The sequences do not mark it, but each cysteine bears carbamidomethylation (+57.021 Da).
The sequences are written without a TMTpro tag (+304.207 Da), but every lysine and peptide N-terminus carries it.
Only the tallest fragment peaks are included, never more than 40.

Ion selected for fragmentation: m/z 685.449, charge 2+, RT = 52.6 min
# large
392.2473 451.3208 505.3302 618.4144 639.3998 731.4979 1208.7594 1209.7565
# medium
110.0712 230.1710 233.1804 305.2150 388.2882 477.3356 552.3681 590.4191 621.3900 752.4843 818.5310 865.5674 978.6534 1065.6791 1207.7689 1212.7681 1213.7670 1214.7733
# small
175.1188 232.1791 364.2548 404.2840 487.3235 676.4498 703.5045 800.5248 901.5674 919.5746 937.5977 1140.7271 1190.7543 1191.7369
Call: SLLLSTK
Certainty: high
Monoisotopic mass: 1368.8837 Da; Matched intensity: 65%; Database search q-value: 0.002; Residues whose order the peaks leave open: none
Annotation: {"305.22": "cleaved tag", "364.25": "a1", "392.25": "b1", "451.32": "y1", "477.34": "a2", "487.32": "b2-H2O", "505.33": "b2", "552.37": "y2", "590.42": "a3", "618.41": "b3", "621.39": "y3-H2O", "639.40": "y3", "676.45": "precursor-H2O^2", "703.50": "a4", "731.50": "b4", "752.48": "y4", "800.52": "b5-H2O", "818.53": "b5", "865.57": "y5", "901.57": "b6-H2O", "919.57": "b6", "978.65": "y6"}

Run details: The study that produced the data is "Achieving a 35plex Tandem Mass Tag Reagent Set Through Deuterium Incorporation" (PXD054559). Sample origin: Homo sapiens. The proteins had been digested by trypsin. Fragmentation type: HCD.